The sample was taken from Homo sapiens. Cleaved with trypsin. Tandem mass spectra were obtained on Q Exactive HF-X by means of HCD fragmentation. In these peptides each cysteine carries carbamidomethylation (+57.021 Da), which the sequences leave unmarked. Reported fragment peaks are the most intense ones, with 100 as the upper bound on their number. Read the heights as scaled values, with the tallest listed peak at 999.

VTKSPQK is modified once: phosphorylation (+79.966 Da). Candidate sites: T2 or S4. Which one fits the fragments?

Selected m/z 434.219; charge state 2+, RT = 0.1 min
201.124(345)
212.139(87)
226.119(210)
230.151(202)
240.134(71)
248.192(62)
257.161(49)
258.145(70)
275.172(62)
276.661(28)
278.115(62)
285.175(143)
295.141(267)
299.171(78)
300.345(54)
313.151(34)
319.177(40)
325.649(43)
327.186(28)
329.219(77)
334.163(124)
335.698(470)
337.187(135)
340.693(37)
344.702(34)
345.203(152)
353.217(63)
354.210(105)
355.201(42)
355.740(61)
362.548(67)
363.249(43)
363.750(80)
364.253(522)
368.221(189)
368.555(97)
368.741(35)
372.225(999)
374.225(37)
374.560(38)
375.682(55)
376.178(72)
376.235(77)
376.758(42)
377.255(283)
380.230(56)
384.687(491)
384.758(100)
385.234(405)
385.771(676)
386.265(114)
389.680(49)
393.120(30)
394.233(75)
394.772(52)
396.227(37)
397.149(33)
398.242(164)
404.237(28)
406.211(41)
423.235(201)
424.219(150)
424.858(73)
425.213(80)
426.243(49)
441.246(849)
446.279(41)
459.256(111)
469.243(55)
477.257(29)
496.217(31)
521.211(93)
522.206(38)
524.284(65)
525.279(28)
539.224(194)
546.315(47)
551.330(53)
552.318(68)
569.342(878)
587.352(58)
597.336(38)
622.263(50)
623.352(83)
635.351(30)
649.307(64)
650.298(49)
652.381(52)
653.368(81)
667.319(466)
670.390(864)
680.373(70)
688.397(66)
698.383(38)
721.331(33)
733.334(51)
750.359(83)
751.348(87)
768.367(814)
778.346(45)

Site assignment: S4 (VTKS[Phospho]PQK). With the modification on S4 there is a fit to b(2) at 201.124, y(4) at 539.224 and y(5) at 667.319; with it on T2 there is not.

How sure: 0.90
Assignments:
b(2): 201.124
internal-TK-H2O: 212.139
internal-PQ: 226.119
internal-TK: 230.151
y(2)-H2O: 257.161
y(2)-NH3: 258.145
y(2): 275.172
y(5)-H3PO4²⁺: 285.175
y(5)-NH3²⁺: 325.649
b(3): 329.219
y(5)²⁺: 334.163
y(6)-H3PO4²⁺: 335.698
y(3)-NH3: 355.201
y(3): 372.225
y(6)-H2O²⁺: 375.682
y(6)-NH3²⁺: 376.178
y(6)²⁺: 384.687
prec-H3PO4²⁺: 385.234
internal-S[Phospho]PQ: 393.120
internal-TKS[Phospho]: 397.149
b(4)-H3PO4: 398.242
prec-H2O²⁺: 425.213
y(4)-H3PO4: 441.246
b(4): 496.217
y(4)-H2O: 521.211
y(4): 539.224
y(5)-H3PO4: 569.342
b(6)-H3PO4: 623.352
y(5)-H2O: 649.307
y(5)-NH3: 650.298
y(5): 667.319
y(6)-H3PO4: 670.390
b(6): 721.331
y(6)-H2O: 750.359
y(6)-NH3: 751.348
y(6): 768.367